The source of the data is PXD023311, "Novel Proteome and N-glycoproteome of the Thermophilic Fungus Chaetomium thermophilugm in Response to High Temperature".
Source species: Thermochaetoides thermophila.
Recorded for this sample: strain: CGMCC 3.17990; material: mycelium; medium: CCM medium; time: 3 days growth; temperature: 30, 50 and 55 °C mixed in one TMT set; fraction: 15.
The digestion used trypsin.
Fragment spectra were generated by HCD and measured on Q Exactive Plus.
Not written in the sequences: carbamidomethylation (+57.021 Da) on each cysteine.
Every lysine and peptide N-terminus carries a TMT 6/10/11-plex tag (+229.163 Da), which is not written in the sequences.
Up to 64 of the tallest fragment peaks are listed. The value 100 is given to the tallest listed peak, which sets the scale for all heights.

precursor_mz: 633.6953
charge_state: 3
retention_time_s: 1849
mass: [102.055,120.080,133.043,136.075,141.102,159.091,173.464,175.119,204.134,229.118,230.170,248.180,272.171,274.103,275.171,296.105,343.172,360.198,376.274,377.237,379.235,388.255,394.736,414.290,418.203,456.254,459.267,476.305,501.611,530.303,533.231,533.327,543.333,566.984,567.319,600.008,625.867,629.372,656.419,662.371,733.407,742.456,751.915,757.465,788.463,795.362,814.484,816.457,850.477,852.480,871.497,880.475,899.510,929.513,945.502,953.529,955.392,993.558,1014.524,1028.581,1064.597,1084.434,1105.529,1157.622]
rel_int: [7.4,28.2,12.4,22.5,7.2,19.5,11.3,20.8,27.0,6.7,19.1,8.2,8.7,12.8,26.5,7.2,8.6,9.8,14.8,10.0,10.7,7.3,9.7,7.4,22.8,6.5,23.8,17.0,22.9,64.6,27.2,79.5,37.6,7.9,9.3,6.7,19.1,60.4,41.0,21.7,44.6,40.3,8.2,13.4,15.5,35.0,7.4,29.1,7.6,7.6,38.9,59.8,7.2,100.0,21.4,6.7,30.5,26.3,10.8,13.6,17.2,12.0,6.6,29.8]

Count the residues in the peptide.
16 amino acid residues.

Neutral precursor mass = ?
Using (m/z − 1.00728) × 3, the mass is 1898.064 Da.

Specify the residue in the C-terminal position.
Arginine, written R.

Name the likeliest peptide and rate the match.
ALELTGDVELVAVNAR (very strong)

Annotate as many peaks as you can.
929.513 = b7, 530.303 = y5, 629.372 = y6, 656.419 = b4, 742.456 = y7, 871.497 = y8, 543.333 = b3, 1157.622 = b9, 459.267 = y4, 175.119 = y1, 230.170 = whole tag, 1028.581 = b8, 757.465 = b5, 274.103 = internal-TGD, 360.198 = y3, 343.172 = y3-NH3, 814.484 = b6, 414.290 = b2, 102.055 = imm(E)

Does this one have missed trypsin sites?
No missed cleavages.

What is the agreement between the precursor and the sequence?
The expected m/z is 633.6965, making the error -1.8 ppm.

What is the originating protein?
protein disulfide-isomerase (CTHT_0055600, G0SC20, Chaetomium thermophilum), residues 381 to 396.